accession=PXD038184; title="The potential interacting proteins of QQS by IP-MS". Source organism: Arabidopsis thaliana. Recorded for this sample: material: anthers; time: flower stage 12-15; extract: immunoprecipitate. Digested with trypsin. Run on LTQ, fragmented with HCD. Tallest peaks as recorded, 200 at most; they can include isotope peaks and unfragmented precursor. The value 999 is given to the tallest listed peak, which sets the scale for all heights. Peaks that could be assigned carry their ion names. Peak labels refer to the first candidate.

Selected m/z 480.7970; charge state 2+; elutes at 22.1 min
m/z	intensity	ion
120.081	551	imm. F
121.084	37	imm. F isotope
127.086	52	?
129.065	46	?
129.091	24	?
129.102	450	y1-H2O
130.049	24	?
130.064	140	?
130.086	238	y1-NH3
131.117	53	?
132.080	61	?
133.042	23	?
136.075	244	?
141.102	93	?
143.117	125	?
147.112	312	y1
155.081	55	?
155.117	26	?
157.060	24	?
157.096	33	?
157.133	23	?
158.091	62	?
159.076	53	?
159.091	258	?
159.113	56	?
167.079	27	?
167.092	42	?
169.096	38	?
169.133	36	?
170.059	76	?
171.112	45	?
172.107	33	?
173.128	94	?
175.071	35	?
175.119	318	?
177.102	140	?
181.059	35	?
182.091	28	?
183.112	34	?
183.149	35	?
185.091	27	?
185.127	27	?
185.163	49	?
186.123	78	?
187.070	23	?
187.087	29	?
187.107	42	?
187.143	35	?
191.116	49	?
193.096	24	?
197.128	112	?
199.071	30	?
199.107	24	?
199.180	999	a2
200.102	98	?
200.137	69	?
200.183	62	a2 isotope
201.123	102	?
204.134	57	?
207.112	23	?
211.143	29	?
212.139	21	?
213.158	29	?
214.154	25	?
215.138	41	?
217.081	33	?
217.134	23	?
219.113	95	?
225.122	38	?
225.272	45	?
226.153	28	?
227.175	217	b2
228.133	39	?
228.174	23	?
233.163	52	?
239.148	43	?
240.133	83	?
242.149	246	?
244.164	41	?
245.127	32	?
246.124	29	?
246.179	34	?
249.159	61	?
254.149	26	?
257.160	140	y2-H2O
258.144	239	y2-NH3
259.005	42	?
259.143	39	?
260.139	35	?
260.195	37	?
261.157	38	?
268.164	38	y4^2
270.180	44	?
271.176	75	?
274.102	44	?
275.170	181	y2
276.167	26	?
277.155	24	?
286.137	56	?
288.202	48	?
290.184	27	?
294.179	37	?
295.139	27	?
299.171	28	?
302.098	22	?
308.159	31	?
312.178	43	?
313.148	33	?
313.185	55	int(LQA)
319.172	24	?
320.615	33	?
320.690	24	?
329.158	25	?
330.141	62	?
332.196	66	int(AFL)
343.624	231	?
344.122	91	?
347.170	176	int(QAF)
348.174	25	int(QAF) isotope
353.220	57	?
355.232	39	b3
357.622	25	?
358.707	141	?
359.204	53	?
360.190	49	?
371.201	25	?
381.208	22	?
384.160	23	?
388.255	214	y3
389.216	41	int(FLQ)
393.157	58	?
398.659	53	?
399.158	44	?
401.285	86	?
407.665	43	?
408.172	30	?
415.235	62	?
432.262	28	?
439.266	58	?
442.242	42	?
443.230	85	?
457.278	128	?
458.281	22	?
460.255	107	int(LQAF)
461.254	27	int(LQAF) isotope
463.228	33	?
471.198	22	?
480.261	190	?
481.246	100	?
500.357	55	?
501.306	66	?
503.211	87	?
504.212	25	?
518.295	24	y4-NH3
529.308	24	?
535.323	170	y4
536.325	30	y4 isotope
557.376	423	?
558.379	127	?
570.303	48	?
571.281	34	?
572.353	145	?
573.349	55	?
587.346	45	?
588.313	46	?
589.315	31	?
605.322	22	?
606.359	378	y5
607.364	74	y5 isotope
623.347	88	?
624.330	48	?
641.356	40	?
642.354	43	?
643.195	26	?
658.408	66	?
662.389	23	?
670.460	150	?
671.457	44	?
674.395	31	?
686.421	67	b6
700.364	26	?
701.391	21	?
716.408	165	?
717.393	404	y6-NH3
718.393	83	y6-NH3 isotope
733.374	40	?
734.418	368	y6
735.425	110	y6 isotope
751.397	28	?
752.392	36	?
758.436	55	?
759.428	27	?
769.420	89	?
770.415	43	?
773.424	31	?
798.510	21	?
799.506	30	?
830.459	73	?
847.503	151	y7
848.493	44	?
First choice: LLQAFLQK, 99%
Elemental formula: C46H77N11O11 | Calculated mass: 959.5804 Da | Bond coverage: 7 of 7 | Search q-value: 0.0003 | Neutral mass: 959.579 Da